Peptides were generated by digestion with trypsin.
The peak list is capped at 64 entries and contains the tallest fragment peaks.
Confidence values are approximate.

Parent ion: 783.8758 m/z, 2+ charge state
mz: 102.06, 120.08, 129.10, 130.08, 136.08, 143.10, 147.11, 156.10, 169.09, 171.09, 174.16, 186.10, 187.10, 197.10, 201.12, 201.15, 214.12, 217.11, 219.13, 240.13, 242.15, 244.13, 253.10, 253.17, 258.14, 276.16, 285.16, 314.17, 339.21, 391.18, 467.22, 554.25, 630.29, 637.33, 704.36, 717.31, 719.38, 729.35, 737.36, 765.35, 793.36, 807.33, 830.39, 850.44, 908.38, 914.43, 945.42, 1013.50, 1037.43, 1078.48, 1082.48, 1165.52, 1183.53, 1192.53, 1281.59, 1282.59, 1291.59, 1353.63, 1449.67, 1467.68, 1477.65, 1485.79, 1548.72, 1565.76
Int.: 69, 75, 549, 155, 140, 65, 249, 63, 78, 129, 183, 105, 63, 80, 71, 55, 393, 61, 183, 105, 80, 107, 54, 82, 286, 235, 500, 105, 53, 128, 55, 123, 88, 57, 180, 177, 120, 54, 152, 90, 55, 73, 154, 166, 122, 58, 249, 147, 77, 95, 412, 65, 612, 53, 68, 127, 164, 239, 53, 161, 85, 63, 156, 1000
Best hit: VNAVTHDLYYDEK - very high, 99%
PTMs: none; Chemical formula: C70H103N17O24; Theoretical neutral mass: 1565.7362 Da; Explained intensity: 47%; Backbone bonds with an ion: 11 of 12; Neutral mass: 1565.737 Da
Identified fragments: 276.16 [y2 +EK], 391.18 [y3 +D], 554.25 [y4 +Y], 717.31 [y5 +Y], 830.39 [y6 +L], 945.42 [y7 +D], 1082.48 [y8 +H], 1183.53 [y9 +T], 1282.59 [y10 +V], 1353.63 [y11 +A], 1467.68 [y12 +N], 214.12 [b2 +VN], 285.16 [b3 +A], 737.36 [b7], 850.44 [b8 +L], 1013.50 [b9 +Y], 1291.59 [b11 +YD], 258.14 [y2-H2O], 1165.52 [y9-H2O], 1449.67 [y12-H2O], 102.06 [Imm-E], 136.08 [Imm-Y]